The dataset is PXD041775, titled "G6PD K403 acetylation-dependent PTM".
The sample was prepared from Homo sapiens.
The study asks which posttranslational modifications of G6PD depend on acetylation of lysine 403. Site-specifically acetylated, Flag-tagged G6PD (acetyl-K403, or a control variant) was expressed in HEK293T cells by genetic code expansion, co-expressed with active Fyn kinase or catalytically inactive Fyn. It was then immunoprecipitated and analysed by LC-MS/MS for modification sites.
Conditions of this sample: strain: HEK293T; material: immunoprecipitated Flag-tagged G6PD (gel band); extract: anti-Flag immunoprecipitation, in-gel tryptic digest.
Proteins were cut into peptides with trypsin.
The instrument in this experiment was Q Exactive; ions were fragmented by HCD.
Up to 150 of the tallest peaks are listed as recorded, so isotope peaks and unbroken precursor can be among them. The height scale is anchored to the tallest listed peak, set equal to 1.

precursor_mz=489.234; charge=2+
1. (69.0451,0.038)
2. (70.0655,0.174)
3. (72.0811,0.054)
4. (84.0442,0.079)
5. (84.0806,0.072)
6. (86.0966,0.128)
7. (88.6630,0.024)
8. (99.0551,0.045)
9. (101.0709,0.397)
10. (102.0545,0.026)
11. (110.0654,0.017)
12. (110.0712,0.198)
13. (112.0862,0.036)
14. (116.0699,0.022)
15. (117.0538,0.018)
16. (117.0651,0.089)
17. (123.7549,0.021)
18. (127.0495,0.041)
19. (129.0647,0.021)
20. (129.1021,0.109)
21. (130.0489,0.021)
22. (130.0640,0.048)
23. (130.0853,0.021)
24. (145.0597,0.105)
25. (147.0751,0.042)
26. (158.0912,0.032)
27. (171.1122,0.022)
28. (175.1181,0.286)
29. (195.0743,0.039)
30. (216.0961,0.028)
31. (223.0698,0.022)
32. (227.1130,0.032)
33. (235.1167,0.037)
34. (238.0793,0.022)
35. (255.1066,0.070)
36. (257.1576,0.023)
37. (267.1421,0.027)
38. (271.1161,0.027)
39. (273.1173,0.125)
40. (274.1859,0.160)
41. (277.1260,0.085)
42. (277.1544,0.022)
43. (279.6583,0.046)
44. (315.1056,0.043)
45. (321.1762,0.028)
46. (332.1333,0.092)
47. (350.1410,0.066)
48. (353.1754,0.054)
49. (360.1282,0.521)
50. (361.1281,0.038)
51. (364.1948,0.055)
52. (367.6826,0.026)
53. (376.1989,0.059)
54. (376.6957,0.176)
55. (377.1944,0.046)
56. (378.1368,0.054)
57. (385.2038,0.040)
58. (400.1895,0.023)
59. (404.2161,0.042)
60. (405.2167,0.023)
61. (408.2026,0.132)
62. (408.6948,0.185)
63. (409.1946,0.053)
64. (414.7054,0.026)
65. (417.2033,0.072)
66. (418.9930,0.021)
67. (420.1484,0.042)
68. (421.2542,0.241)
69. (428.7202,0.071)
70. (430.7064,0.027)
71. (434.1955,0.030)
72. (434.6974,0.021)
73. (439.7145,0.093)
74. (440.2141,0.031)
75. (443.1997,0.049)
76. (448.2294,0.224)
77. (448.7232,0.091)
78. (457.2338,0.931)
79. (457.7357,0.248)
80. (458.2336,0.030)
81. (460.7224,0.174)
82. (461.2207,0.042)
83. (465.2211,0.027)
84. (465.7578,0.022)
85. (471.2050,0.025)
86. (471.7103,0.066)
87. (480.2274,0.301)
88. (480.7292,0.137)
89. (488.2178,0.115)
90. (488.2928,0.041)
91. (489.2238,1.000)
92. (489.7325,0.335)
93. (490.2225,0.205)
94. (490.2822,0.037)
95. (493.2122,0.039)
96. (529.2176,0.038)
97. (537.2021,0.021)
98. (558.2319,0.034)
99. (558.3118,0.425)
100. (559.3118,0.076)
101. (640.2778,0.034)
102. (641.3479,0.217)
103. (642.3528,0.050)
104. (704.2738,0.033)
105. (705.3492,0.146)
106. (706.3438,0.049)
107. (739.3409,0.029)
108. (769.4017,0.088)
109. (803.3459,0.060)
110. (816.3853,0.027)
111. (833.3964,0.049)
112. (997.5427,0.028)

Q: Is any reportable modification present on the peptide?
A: Yes, the peptide is modified: oxidation on M4.

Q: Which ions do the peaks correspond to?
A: 175.1181: y1, 274.1859: y2, 421.2542: y3, 558.3118: y4, 279.6583: y4++, 705.3492: y5, 353.1754: y5++, 833.3964: y6, 417.2033: y6++, 460.7224: y7++, 145.0597: b2, 273.1173: b3, 420.1484: b4, 704.2738: b6, 803.3459: b7, 158.0912: y1-NH3, 257.1576: y2-NH3, 641.3479: y5-CH4SO, 321.1762: y5-CH4SO++, 769.4017: y6-CH4SO, 816.3853: y6-NH3, 385.2038: y6-CH4SO++, 408.6948: y6-NH3++, 428.7202: y7-CH4SO++, 127.0495: b2-H2O, 255.1066: b3-H2O, 493.2122: b5-CH4SO, 640.2778: b6-CH4SO, 117.0651: a2, 457.2338: precursor-CH4SO++, 480.2274: precursor-H2O++, 72.0811: imm(V), 84.0442: imm(Q-NH3), 101.0709: imm(Q), 110.0712: imm(H), 112.0862: imm(R-NH3), 409.1946: y6-NH3++ iso1, 457.7357: precursor-CH4SO++ iso1, 458.2336: precursor-CH4SO++ iso2, 461.2207: y7++ iso1, 480.7292: precursor-H2O++ iso1, 559.3118: y4 iso1, 642.3528: y5-CH4SO iso1

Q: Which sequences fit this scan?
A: GSQM(+15.99)HFVR
Posterior probability: 99%

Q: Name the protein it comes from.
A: Glucose-6-phosphate 1-dehydrogenase (G6PD, P11413), residues 447 to 454.

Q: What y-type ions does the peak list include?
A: y1, y2, y3, y4, y5, y6 and y7.

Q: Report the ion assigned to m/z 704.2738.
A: m/z 704.2738 is labelled b6, which refers to the first 6 residues (GSQMHF), charge 1+.